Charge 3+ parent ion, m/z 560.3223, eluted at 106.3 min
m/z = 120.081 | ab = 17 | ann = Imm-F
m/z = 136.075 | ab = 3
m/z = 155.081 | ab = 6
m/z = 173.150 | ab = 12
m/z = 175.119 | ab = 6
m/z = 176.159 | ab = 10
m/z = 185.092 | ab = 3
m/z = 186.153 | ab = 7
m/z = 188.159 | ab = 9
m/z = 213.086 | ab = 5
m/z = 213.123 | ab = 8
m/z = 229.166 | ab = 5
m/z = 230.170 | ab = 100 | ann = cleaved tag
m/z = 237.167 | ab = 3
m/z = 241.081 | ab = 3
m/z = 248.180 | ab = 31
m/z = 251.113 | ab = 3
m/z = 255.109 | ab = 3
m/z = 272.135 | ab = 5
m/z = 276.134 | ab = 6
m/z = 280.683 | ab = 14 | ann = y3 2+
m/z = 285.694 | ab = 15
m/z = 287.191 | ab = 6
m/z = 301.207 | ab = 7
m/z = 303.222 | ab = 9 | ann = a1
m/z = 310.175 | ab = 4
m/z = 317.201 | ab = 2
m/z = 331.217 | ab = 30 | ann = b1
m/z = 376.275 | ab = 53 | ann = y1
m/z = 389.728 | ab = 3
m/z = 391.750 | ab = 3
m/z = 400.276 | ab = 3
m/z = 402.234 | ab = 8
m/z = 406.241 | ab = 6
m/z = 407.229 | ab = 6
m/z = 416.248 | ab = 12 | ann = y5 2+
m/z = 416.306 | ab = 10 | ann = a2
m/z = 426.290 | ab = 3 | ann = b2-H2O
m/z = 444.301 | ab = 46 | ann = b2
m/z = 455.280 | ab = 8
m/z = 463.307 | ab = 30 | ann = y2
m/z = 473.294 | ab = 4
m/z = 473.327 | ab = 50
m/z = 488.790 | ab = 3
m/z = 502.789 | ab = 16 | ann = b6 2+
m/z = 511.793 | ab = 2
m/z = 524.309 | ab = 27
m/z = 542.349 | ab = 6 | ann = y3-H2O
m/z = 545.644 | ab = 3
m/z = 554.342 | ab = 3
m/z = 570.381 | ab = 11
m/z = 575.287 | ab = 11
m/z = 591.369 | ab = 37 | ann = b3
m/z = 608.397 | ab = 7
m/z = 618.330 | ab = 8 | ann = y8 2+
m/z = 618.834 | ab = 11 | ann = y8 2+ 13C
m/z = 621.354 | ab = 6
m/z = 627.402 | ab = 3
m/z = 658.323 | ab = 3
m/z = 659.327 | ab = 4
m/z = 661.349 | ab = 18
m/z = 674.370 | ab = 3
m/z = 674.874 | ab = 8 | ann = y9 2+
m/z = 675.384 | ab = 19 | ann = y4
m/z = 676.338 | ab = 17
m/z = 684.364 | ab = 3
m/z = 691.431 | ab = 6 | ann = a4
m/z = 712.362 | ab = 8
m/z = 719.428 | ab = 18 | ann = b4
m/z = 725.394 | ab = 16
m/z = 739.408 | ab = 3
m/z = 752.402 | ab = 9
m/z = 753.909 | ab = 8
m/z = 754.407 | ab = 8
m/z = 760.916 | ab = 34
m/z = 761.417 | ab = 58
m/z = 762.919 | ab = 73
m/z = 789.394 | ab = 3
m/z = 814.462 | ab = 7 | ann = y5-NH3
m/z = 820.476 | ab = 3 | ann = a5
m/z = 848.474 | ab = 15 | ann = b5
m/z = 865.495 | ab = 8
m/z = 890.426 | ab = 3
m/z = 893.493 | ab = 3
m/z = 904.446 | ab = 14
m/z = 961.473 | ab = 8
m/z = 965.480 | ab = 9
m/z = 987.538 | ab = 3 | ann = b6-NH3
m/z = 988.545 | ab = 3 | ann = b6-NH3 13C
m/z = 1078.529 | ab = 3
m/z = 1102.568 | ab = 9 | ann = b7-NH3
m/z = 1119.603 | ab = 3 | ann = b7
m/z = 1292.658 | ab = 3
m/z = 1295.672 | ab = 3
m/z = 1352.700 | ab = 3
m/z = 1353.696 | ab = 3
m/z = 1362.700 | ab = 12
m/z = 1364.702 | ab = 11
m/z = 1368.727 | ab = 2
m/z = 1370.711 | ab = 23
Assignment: [TMT6plex]-TIFQERDPSK[TMT6plex]
Assignment confidence: 0.99
Theoretical neutral mass: 1677.9456 Da | Explained intensity: 41% | Specificity: one end was not made by the enzyme | Order not fixed by the main ion series: none

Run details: The sample comes from Homo sapiens. The sample: material: lung tissue; clinical group: never-smoker lung adenocarcinoma without EGFR or ALK alteration; extract: tryptic peptides, high-pH reversed-phase fraction, global proteome; fraction: 4. For digestion, trypsin was used. How were the spectra acquired? On Q Exactive, using HCD.